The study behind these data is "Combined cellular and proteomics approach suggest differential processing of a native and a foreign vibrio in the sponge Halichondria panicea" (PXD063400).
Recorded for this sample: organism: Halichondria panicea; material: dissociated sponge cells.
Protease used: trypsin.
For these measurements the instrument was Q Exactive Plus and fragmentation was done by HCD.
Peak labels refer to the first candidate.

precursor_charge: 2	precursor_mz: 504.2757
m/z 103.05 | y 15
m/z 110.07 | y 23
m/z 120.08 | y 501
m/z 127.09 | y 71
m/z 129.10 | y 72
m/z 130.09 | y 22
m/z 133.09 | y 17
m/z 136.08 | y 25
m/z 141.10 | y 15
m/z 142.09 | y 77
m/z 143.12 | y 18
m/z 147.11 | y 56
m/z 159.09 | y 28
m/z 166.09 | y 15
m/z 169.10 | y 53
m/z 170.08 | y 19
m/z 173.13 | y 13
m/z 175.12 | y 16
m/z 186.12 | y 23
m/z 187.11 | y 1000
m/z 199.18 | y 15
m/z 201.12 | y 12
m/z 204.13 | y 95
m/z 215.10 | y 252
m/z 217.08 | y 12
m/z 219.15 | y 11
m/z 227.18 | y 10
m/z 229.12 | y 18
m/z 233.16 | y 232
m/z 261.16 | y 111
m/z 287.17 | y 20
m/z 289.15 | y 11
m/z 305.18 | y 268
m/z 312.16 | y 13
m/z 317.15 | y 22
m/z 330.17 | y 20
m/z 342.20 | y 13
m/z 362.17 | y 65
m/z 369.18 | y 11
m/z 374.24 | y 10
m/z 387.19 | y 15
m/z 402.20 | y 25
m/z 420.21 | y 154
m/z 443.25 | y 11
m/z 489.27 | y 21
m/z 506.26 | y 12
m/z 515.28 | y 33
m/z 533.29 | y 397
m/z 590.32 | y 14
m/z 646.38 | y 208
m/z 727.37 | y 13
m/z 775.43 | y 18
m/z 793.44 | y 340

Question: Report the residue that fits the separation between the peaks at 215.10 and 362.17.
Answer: Gap 147.07: phenylalanine (F), residue mass 147.07.

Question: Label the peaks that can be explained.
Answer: 187.11 a2+; 120.08 immonium F; 533.29 y5+; 793.44 y7+; 305.18 y3+; 215.10 b2+; 233.16 internal-FI-CO; 646.38 y6+; 420.21 y4+; 261.16 internal-FI; 204.13 y2+; 129.10 y1-H2O+; 362.17 b3+; 147.11 y1+; 515.28 y5-H2O+; 402.20 y4-H2O+; 186.12 y2-H2O+; 130.09 y1-NH3+; 489.27 internal-FILD; 287.17 y3-H2O+; 330.17 internal-LDT; 775.43 y7-H2O+; 229.12 internal-LD; 199.18 internal-IL-CO; 387.19 internal-LDTG; 342.20 internal-ILD; 312.16 internal-LDT-H2O; 217.08 internal-DT; 201.12 internal-LD-CO; 443.25 internal-ILDT; 374.24 internal-FIL; 227.18 internal-IL

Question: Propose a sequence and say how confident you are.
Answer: DVFILDTGK, probability 99%